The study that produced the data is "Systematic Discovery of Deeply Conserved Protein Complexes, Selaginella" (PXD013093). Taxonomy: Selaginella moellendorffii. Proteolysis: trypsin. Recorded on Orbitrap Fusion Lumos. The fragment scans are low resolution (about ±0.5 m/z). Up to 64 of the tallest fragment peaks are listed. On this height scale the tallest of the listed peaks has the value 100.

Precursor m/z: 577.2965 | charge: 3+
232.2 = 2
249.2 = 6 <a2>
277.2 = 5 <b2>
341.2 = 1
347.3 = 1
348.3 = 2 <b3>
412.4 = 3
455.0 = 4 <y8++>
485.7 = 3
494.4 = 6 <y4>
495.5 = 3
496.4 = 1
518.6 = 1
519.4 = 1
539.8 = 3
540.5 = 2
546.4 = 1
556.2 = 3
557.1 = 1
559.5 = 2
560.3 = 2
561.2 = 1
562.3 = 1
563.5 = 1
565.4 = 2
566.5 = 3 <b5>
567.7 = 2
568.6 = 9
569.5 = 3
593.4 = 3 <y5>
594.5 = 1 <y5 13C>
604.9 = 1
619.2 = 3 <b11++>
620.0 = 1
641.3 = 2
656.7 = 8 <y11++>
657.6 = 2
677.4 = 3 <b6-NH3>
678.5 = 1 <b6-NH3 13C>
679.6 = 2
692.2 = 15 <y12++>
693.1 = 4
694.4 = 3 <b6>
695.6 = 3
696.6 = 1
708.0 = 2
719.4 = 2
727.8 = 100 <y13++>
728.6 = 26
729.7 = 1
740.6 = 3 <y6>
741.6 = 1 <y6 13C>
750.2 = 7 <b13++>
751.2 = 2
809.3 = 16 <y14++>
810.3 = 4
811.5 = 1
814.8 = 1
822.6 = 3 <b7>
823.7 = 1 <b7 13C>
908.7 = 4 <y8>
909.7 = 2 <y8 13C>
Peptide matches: {"IYAAM[Oxidation]QKPAFVFDGR": "very strong, 99%"}
Molecular formula: C80H120N20O21S
Calculated mass: 1728.8658 Da
Bonds covered: 11 of 14
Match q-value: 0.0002
Neutral mass: 1728.868 Da